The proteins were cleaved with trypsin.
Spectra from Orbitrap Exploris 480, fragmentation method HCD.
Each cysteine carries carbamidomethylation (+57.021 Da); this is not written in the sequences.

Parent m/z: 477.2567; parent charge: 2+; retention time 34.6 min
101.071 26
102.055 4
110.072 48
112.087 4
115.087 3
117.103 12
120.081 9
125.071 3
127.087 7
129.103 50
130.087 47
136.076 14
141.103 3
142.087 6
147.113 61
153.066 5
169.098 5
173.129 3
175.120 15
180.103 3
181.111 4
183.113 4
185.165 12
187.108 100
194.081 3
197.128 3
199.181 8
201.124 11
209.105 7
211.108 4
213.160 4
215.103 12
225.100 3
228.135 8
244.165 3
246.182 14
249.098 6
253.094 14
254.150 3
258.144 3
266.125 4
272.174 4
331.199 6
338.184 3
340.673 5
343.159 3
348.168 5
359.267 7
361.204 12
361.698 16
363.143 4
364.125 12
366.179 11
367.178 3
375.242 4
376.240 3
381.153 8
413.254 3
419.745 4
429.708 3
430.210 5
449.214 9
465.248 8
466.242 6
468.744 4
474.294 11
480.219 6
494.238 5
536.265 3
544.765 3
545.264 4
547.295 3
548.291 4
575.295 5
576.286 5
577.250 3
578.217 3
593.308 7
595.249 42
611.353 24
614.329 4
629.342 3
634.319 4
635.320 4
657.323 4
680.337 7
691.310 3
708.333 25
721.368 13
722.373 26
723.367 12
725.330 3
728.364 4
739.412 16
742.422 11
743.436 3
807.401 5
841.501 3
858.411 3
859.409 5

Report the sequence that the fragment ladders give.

The uncharged mass of the precursor at m/z 477.2567 (2+) is 952.499 Da.

Reading from the C-terminal end, the y series starts at water plus a proton (19.018):
y1 147.113: +128.095 = K
y2 246.182: +99.069 = V
y3 359.267: +113.085 = L/I
y4 474.294: +115.027 = D
y5 611.353: +137.059 = H
y6 739.412: +128.059 = Q
Gap from the last y ion to MH+: 214.09 = a gap (could be D + V, in either order)

In the b series, reading runs from the N-terminus and begins at a proton (1.007):
b2 215.103: +214.096 = a gap (could be D + V, in either order)
b3 343.159: +128.056 = Q
b4 480.219: +137.060 = H
b5 595.249: +115.030 = D
b6 708.333: +113.084 = L/I
b7 807.401: +99.068 = V
Between the last b ion and the whole peptide (MH+ - H2O): 128.09 = K

Partial sequence: {214.096}QHDLVK. L = Leu or Ile.

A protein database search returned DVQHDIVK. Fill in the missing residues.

214.096: DV, 214.095 by calculation
Whole peptide: calculated 952.498 Da, measured 952.499.

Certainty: 0.99
Labelled peaks:
187.108: a2
147.113: y1
129.103: y1-18
110.072: Imm-H
130.087: y1-17
595.249: b5
101.071: Imm-Q
708.333: b6
611.353: y5
739.412: y6
361.698: y6-17(2+)
253.094: HD internal
246.182: y2
215.103: b2
361.204: y6-18(2+)
185.165: IV-28 internal
474.294: y4
366.179: HDI internal
228.135: VQ internal
465.248: HDIV internal
381.153: QHD internal
359.267: y3
680.337: a6
480.219: b4
807.401: b7
494.238: QHDI internal
213.160: IV internal
419.745: y7(2+)
468.744: parent-17(2+)
266.125: QH internal
578.217: b5-17
691.310: b6-17
225.100: HD-28 internal
343.159: b3